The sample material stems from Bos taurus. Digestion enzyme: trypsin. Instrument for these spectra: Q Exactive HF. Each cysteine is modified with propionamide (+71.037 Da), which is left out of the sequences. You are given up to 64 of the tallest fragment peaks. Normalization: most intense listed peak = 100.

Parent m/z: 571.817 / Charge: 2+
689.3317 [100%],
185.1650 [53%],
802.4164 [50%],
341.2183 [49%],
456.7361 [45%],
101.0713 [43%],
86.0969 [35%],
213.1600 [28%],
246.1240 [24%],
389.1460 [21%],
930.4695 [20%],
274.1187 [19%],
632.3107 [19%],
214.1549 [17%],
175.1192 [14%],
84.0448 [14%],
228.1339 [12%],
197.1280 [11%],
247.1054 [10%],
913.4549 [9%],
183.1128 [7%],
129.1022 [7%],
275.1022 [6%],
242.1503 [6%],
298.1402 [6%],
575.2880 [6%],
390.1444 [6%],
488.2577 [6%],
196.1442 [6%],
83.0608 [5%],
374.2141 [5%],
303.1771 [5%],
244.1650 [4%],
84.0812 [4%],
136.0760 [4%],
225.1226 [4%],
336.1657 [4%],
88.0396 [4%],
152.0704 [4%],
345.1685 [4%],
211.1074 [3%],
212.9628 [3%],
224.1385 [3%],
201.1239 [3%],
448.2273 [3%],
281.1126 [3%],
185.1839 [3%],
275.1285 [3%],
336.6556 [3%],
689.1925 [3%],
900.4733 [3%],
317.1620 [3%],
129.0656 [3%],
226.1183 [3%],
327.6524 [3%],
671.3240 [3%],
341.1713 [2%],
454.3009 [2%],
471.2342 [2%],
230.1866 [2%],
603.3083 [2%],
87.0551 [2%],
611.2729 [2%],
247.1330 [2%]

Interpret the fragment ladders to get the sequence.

Precursor neutral mass is 1141.619 Da (m/z 571.817, charge state 2+).

y ladder (C-terminus first), start = water + proton (19.018):
y1 175.1192: +156.1014 = R
y2 303.1771: +128.0579 = Q
y3 374.2141: +71.0370 = A
y4 488.2577: +114.0436 = N
y5 575.2880: +87.0303 = S
y6 632.3107: +57.0227 = G
y7 689.3317: +57.0210 = G
y8 802.4164: +113.0847 = L/I
y9 930.4695: +128.0531 = Q
How far from the last y ion to MH+? 212.16 = perhaps L/I + V (order unknown)

We read the b series from the N-terminus, starting from a proton (1.007):
b2 213.1600: +212.1527 = perhaps L/I + V (order unknown)
b3 341.2183: +128.0583 = Q
b4 454.3009: +113.0826 = L/I

Sequence with mass gaps: [212.1527]QLGGSNAQR. Any L could be I.

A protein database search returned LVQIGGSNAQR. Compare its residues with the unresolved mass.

212.1527: LV, 212.152 by calculation
Whole peptide: calculated 1141.620 Da, measured 1141.619.

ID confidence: firm, 99%
Assigned peaks: 84.0448 imm Q-NH3, 86.0969 imm L/I, 87.0551 imm N, 101.0713 imm Q, 175.1192 y1, 185.1650 a2, 213.1600 b2, 214.1549 int. QI-CO, 228.1339 int. VQ, 242.1503 int. QI, 303.1771 y2, 336.1657 y7-H2O 2+, 336.6556 y7-NH3 2+, 341.2183 b3, 345.1685 y7 2+, 374.2141 y3, 454.3009 b4, 456.7361 y9-H2O 2+, 471.2342 y4-NH3, 488.2577 y4, 575.2880 y5, 632.3107 y6, 671.3240 y7-H2O, 689.3317 y7, 802.4164 y8, 913.4549 y9-NH3, 930.4695 y9